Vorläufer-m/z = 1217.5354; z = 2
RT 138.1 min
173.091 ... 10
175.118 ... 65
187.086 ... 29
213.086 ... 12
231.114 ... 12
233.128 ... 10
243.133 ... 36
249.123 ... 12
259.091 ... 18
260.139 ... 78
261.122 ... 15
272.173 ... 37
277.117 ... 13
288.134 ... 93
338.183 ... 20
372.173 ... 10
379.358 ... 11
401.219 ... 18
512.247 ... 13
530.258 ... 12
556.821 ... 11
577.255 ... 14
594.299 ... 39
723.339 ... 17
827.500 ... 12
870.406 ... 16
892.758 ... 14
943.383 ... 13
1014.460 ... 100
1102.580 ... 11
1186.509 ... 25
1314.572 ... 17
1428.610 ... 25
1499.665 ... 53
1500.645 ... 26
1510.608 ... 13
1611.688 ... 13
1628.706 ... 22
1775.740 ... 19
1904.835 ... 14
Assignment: TWLEEFEANQGDGSFEQQYR
Confidence: near certain
Molecular formula: C107H148N28O38; Calculated monoisotopic mass: 2433.0509 Da; Matched intensity: 72%; Bond coverage: 15 of 19; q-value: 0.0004; Protein: Uncharacterized protein (CHLRE_12g509800v5, A8IKJ2); Taxon: Chlamydomonas reinhardtii; Measured neutral mass: 2433.056 Da; Residues the ladder does not order: T1-W2, G11-D12, G13-S14
Matched peaks: y1 175.118, internal-LE 243.133, internal-EF-CO 249.123, internal-EE 259.091, a2 260.139, internal-EF 277.117, b2 288.134, y2 338.183, b3 401.219, b4-H2O 512.247, b4 530.258, y4 594.299, y5 723.339, y6 870.406, y8 1014.460, y10 1186.509, y11 1314.572, y12 1428.610, y13 1499.665, y14-NH3 1611.688, y14 1628.706, y15 1775.740

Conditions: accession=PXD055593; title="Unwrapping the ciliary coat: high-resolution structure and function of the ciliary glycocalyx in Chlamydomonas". The sample was prepared from Chlamydomonas reinhardtii. Proteolysis was carried out with trypsin. Acquired on Q Exactive HF with HCD.